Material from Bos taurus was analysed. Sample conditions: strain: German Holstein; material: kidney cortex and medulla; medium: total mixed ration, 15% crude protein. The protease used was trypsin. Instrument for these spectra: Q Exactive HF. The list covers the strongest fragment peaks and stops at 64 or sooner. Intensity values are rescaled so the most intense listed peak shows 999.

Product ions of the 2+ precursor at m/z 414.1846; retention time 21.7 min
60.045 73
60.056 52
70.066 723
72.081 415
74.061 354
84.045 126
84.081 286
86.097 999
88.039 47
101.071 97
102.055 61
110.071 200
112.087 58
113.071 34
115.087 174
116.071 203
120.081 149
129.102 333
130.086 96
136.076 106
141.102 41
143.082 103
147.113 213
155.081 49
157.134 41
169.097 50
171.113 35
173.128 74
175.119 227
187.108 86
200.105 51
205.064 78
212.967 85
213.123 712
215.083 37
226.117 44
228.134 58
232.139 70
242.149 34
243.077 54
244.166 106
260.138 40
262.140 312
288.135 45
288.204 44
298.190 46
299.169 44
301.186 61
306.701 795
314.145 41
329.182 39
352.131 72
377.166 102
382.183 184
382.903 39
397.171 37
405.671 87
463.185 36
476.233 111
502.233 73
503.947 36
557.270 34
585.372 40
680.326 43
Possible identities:
* M(ox)GFVDDK, probability 99%
PTMs: oxidation on M1; Formula: C35H54N8O13S; Calculated monoisotopic mass: 826.3531 Da; Error: +1.9 ppm; Explained intensity: 29%; Bond coverage: 6 of 6; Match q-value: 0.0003; From protein: Dipeptidyl peptidase 4 (DPP4, P81425)
Marked peaks: {"immonium V": 72.081, "y1-H2O": 129.102, "y2": 262.140, "immonium K-NH3": 84.081, "y1": 147.113, "parent-CH4SO(2+)": 382.183, "immonium F": 120.081, "y4": 476.233, "y3": 377.166, "y1-NH3": 130.086, "parent-NH3(2+)": 405.671, "b2": 205.064, "b5-CH4SO": 502.233, "b3": 352.131, "immonium D": 88.039, "b3-CH4SO": 288.135, "y6": 680.326}